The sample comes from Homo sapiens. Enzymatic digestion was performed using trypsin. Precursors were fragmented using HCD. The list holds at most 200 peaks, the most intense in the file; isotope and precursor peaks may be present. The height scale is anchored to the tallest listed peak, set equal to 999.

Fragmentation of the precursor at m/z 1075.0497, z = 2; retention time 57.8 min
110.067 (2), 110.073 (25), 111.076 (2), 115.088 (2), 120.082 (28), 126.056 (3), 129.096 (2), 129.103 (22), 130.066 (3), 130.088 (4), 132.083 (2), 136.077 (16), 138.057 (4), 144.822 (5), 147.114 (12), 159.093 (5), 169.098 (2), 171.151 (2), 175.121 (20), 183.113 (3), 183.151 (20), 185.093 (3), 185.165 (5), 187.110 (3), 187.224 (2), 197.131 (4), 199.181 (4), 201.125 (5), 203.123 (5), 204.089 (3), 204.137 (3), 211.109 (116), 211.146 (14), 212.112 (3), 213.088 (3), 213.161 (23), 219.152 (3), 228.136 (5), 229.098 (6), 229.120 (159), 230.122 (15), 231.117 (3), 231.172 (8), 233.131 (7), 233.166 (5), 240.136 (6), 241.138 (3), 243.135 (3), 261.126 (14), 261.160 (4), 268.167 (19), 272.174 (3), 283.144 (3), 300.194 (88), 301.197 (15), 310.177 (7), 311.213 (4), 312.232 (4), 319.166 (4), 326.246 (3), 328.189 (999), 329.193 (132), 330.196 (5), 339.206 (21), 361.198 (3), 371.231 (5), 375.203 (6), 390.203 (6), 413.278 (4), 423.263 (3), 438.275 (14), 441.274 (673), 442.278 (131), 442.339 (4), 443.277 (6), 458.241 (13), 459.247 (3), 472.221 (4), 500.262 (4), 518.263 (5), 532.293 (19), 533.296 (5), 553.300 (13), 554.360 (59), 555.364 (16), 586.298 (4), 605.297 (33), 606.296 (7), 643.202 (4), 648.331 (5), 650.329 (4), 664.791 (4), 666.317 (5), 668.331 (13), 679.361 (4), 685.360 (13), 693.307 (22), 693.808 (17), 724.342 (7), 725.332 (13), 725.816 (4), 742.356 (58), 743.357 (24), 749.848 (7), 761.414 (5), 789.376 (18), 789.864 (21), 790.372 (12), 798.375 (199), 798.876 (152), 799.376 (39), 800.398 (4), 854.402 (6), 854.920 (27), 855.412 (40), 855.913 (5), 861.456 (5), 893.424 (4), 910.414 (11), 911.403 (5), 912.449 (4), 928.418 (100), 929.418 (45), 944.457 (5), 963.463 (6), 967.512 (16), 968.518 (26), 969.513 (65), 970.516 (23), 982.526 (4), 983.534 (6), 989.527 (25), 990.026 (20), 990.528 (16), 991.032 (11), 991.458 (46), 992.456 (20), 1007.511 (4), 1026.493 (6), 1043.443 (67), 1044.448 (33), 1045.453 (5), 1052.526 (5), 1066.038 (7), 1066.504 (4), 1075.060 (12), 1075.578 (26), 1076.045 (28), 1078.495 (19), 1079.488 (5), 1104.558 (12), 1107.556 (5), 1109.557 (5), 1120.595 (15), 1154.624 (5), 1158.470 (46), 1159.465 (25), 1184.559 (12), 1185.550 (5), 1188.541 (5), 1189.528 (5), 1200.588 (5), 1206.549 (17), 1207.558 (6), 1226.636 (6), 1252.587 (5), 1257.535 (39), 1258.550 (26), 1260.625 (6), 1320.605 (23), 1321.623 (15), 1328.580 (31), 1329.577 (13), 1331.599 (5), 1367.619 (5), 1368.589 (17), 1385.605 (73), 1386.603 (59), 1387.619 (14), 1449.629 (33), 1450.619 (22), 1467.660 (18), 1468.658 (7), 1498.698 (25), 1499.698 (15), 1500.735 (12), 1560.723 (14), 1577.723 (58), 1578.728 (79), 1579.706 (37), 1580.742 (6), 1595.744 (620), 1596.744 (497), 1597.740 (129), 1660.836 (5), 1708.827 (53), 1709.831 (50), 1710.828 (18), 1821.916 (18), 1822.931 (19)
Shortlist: {"[Acetyl]-SVVLIPLGAVDDGEHSQNEK": 0.99}
Modifications: acetylation on the N-terminus
Formula: C92H149N25O34
Precursor mass error: +7.0 ppm
Explained intensity: 83%
From protein: Beta-Ala-His dipeptidase (CNDP1, Q96KN2)
Protein's organism: Homo sapiens
Fragment assignments: 110.07 -> imm(H), 111.08 -> imm(H) isotope, 129.10 -> y1-H2O, 130.09 -> y1-NH3, 147.11 -> y1, 183.15 -> int. IP-CO, 185.17 -> int. VL-CO, 201.13 -> a2, 211.11 -> b2-H2O, 211.15 -> int. IP, 212.11 -> b2-H2O isotope, 213.16 -> int. VL, 228.14 -> int. GAV, 229.12 -> b2, 230.12 -> b2 isotope, 268.17 -> int. PLG, 300.19 -> a3, 301.20 -> a3 isotope, 310.18 -> b3-H2O, 312.23 -> int. VVL, 326.25 -> int. VLI, 328.19 -> b3, 329.19 -> b3 isotope, 330.20 -> b3 2nd isotope, 339.21 -> int. PLGA, 390.20 -> y3, 413.28 -> a4, 423.26 -> b4-H2O, 438.28 -> int. PLGAV, 441.27 -> b4, 442.28 -> b4 isotope, 443.28 -> b4 2nd isotope, 518.26 -> y4, 553.30 -> int. PLGAVD, 554.36 -> b5, 555.36 -> b5 isotope, 605.30 -> y5, 606.30 -> y5 isotope, 664.79 -> y12++, 693.31 -> y13++, 693.81 -> y13++ isotope, 724.34 -> y6-H2O, 725.33 -> y6-NH3, 742.36 -> y6, 743.36 -> y6 isotope, 749.85 -> y14++, 789.38 -> y15-H2O++, 789.86 -> y15-NH3++, 790.37 -> y15-NH3++ isotope, 798.38 -> y15++, 798.88 -> y15++ isotope, 799.38 -> y15++ 2nd isotope, 854.92 -> y16++, 910.41 -> y8-H2O, 911.40 -> y8-NH3, 928.42 -> y8, 929.42 -> y8 isotope, 1043.44 -> y9, 1044.45 -> y9 isotope, 1045.45 -> y9 2nd isotope, 1066.04 -> parent-H2O++, 1158.47 -> y10, 1159.47 -> y10 isotope, 1257.54 -> y11, 1328.58 -> y12, 1329.58 -> y12 isotope, 1368.59 -> y13-NH3, 1385.61 -> y13, 1386.60 -> y13 isotope, 1498.70 -> y14, 1499.70 -> y14 isotope, 1577.72 -> y15-H2O, 1578.73 -> y15-NH3, 1595.74 -> y15, 1596.74 -> y15 isotope, 1597.74 -> y15 2nd isotope, 1708.83 -> y16, 1709.83 -> y16 isotope, 1710.83 -> y16 2nd isotope, 1821.92 -> y17, 1822.93 -> y17 isotope